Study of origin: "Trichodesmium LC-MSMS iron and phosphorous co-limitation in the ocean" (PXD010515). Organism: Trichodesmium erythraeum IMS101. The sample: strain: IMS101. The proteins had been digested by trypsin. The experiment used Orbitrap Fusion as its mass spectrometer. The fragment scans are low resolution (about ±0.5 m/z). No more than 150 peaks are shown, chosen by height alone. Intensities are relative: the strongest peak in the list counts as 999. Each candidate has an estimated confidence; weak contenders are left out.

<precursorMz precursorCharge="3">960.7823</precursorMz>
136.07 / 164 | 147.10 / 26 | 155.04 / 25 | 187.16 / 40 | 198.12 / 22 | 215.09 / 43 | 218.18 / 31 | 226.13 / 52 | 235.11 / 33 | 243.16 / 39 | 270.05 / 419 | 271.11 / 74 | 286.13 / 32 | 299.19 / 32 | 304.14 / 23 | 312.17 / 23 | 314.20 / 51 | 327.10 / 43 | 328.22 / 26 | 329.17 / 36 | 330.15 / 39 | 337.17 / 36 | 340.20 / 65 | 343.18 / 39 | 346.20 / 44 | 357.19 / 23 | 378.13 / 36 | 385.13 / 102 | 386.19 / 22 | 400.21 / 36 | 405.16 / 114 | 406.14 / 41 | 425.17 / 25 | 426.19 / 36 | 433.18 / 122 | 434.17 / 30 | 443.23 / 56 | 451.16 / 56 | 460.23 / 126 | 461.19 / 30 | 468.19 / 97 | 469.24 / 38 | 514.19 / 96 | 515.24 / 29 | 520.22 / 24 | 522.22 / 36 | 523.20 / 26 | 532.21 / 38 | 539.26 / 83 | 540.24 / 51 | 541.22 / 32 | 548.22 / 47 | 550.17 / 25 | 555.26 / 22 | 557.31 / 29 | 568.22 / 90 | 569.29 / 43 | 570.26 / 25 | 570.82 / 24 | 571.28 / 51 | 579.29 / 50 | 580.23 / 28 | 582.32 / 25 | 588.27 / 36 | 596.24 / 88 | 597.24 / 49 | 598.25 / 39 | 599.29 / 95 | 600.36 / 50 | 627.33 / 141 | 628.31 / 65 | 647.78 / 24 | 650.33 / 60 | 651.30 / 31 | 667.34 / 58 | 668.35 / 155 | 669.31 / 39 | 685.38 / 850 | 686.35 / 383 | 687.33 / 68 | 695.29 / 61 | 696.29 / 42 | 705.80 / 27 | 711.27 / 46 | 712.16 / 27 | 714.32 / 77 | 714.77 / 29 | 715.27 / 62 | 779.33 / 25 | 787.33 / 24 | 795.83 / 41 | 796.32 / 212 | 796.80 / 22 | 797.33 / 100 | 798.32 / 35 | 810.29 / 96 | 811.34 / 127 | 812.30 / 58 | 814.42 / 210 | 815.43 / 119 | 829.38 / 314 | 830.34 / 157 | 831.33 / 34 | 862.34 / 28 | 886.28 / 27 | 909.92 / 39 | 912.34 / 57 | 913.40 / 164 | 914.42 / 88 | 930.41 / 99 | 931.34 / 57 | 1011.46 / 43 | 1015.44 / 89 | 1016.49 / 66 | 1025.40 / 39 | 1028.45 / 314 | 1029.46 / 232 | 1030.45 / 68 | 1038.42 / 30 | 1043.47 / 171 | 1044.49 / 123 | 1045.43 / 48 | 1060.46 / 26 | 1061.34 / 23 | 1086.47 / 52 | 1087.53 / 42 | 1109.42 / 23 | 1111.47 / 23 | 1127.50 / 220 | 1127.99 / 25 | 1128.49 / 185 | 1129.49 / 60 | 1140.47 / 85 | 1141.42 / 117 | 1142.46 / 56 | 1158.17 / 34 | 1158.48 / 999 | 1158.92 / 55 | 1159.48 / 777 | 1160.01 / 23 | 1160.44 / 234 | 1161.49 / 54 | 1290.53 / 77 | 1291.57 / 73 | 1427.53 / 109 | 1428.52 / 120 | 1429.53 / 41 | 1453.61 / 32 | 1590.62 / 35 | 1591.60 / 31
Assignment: RNENISDTLDPGDYYVDVEPQNQAK, very high
Molecular formula: C122H186N34O47
Precursor error: +1.4 ppm
Share of listed intensity explained: 53%
Cleavages seen: 19 of 24
Protein: Peptidase-like (Tery_1891, Q114C7)
Location: 755-779
Order taken from the database: R1-E3, S6-D7, P11-D13
Interpreted peaks:
y1	147.10
y2	218.18
y3	346.20
y4	460.23
y5	588.27
y6	685.38
y7	814.42
y8	913.40
y9	1028.45
y10	1127.50
y11	1290.53
y12	1453.61
b3	400.21
b4	514.19
b5	627.33
b7	829.38
b8	930.41
b9	1043.47
b10	1158.48
b13	1427.53
b14	1590.62
b14(2+)	795.83
y3-NH3	329.17
y4-NH3	443.23
y6-H2O	667.34
y6-NH3	668.35
y9-NH3	1011.46
b7-H2O	811.34
b8-H2O	912.34
b10-H2O	1140.47
b10-NH3	1141.42
a2	243.16
a5	599.29
a9	1015.44
Imm-Y	136.07
y4+i	461.19
b4+i	515.24
y6-NH3+i	669.31
y6+i	686.35
y7+i	815.43
b7+i	830.34
y8+i	914.42
b8+i	931.34
y9+i	1029.46
b9+i	1044.49
b10-NH3+i	1142.46
y11+i	1291.57
b13+i	1428.52
b14+i	1591.60